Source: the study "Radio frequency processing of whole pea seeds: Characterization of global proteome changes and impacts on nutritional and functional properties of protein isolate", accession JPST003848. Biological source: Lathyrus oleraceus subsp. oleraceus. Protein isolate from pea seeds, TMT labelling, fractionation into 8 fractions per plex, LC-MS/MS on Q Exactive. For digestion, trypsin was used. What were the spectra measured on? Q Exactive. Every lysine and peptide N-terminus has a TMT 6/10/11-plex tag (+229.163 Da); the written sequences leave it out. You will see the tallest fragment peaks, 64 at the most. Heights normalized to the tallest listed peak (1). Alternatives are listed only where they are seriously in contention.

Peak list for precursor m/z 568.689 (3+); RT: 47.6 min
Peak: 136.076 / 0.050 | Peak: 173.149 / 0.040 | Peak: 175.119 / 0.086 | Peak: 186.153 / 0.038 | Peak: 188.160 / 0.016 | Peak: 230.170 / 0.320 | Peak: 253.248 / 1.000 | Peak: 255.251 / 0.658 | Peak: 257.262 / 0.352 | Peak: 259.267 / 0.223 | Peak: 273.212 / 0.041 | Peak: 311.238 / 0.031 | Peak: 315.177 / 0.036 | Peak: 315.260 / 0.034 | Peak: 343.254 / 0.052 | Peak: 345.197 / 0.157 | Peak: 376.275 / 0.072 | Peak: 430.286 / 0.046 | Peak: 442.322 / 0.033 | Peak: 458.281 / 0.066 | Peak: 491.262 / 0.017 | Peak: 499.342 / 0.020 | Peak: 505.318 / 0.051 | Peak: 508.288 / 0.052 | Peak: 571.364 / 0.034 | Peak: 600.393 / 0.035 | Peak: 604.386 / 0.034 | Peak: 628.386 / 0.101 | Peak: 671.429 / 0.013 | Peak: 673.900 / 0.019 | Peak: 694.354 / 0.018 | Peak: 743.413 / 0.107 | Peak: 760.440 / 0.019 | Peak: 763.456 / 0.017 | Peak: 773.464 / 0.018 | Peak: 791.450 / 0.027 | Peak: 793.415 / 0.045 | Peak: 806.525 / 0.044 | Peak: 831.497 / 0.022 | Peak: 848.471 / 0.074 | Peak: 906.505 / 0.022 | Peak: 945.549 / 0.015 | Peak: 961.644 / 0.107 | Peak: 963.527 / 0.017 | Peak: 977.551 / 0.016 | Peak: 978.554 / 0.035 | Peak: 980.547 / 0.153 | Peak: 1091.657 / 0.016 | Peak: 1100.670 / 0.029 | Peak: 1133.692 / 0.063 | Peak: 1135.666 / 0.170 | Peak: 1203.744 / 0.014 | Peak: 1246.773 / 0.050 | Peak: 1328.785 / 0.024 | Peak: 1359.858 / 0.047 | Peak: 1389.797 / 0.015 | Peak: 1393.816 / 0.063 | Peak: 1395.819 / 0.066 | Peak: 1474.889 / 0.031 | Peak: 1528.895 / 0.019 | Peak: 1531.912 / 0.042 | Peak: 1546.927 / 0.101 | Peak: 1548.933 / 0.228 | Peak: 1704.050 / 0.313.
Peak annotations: y1 +K 376.28, y2 +E 505.32, y3 +V 604.39, y4 +K 961.64, y6 +GD 1133.69, y7 +L 1246.77, y8 +I 1359.86, b1 +D 345.20, b2 +I 458.28, b3 +L 571.36, b4 +G 628.39, b5 +D 743.41, b6 +K 1100.67, b8 +VE 1328.79, y8-H2O++ 671.43, a2 430.29, a4 600.39, parent 1704.05, intact tag 230.17
Candidates:
  DILGDKVEK - 99%
Calculated monoisotopic mass: 1703.0438 Da; Share of listed intensity explained: 29%; Cleavages seen: 8 of 8
Probably co-isolated: LVGEYGLR/2 at m/z 568.34, with y1 175.12, b2 442.32, b3 499.34, y4 508.29, y6 694.35, b5 791.45, y7 793.42, b6 848.47